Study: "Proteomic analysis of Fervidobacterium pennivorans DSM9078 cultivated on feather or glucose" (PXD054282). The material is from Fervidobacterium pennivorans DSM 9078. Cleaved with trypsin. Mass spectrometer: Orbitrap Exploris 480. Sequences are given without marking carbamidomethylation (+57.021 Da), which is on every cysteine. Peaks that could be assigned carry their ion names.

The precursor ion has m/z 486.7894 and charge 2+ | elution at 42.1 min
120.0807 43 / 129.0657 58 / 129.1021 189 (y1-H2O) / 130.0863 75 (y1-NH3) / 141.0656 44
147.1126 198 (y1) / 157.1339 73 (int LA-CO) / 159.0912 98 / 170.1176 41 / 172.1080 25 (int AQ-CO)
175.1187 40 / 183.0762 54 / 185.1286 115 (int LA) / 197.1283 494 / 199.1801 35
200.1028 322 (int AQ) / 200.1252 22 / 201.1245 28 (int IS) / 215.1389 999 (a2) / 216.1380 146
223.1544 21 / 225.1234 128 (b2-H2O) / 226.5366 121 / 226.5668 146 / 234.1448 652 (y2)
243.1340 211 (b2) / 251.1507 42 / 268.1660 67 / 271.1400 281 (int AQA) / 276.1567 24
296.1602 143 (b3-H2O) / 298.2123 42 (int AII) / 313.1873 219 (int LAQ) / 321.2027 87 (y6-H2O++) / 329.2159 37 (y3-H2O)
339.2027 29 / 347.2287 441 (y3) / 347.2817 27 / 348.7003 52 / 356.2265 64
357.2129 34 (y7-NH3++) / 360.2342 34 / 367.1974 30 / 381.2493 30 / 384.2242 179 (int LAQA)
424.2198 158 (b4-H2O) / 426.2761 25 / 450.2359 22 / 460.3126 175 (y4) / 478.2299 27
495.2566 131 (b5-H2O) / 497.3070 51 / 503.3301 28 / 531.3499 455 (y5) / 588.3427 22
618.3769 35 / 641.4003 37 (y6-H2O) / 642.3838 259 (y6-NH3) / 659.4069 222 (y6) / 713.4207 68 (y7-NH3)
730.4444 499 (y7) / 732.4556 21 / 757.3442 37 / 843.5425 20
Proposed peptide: ELAQAIISK [0.99]
Formula: C43H77N11O14
Share of listed intensity explained: 76%
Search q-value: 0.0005
Species: Fervidobacterium pennivorans